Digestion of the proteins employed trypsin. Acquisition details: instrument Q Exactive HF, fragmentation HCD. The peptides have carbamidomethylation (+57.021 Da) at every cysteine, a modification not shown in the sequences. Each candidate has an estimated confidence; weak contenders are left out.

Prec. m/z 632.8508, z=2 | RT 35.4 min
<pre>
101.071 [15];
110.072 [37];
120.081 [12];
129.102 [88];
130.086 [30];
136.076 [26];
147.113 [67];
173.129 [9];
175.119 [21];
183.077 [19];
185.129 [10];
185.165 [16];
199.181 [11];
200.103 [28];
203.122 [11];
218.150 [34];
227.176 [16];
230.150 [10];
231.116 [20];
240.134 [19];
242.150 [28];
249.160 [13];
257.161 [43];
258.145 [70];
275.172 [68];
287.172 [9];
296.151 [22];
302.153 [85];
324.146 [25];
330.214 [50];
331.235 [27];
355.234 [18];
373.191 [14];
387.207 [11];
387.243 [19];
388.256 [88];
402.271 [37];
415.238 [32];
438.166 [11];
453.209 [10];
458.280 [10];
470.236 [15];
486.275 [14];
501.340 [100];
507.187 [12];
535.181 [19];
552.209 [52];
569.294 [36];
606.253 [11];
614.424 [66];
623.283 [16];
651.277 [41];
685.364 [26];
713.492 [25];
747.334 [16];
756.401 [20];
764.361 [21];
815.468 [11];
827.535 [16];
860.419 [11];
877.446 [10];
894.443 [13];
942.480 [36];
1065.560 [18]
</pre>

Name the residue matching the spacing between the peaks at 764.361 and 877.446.
Subtraction gives 113.085, which matches the residue mass of leucine or isoleucine (L/I) (113.084).

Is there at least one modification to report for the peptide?
No, none.

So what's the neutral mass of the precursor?
The expression (m/z − 1.00728) × 2 evaluates to 1263.687 Da.

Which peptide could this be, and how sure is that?
* MYNEILILGAK | 0.99

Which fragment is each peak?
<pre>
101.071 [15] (none);
110.072 [37] (none);
120.081 [12] (none);
129.102 [88] (y1-H2O);
130.086 [30] (y1-NH3);
136.076 [26] (imm. Y);
147.113 [67] (y1);
173.129 [9] (none);
175.119 [21] (none);
183.077 [19] (none);
185.129 [10] (none);
185.165 [16] (none);
199.181 [11] (none);
200.103 [28] (none);
203.122 [11] (none);
218.150 [34] (y2);
227.176 [16] (none);
230.150 [10] (none);
231.116 [20] (none);
240.134 [19] (none);
242.150 [28] (int LGA);
249.160 [13] (none);
257.161 [43] (y3-H2O);
258.145 [70] (y3-NH3);
275.172 [68] (y3);
287.172 [9] (none);
296.151 [22] (none);
302.153 [85] (none);
324.146 [25] (none);
330.214 [50] (none);
331.235 [27] (none);
355.234 [18] (int ILGA);
373.191 [14] (none);
387.207 [11] (none);
387.243 [19] (none);
388.256 [88] (y4);
402.271 [37] (none);
415.238 [32] (none);
438.166 [11] (none);
453.209 [10] (none);
458.280 [10] (none);
470.236 [15] (none);
486.275 [14] (none);
501.340 [100] (y5);
507.187 [12] (none);
535.181 [19] (none);
552.209 [52] (none);
569.294 [36] (none);
606.253 [11] (none);
614.424 [66] (y6);
623.283 [16] (a5);
651.277 [41] (b5);
685.364 [26] (none);
713.492 [25] (none);
747.334 [16] (b6-NH3);
756.401 [20] (none);
764.361 [21] (b6);
815.468 [11] (none);
827.535 [16] (none);
860.419 [11] (b7-NH3);
877.446 [10] (b7);
894.443 [13] (none);
942.480 [36] (none);
1065.560 [18] (none)
</pre>